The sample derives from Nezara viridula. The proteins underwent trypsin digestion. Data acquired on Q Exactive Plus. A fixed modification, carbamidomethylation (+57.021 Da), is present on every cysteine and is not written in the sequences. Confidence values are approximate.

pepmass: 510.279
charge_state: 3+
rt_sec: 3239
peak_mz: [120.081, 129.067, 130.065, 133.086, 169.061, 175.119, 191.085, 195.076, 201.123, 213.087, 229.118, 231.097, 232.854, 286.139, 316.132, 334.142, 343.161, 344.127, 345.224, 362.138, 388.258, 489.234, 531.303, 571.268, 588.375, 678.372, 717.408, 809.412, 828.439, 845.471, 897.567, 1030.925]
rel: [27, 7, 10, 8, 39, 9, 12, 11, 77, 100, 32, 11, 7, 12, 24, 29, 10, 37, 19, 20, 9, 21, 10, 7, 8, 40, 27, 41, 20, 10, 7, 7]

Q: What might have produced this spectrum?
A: DLLDNIQESLLQK, high, 99%

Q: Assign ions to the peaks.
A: 201.123 a2, 229.118 b2, 343.161 LDN internal, 388.258 y3, 571.268 b5, 588.375 y5, 717.408 y6, 828.439 y7-NH3, 845.471 y7

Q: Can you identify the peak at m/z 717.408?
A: The annotation at m/z 717.408 is y6, which stands for the last 6 residues (ESLLQK), charge 1+.

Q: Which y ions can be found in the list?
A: y3, y5, y6 and y7.

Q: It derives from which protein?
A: Prolyl-tRNA synthetase (NEZAVI_LOCUS3256, A0A9P0H018), residues 1603 to 1615.

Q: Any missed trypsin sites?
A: No.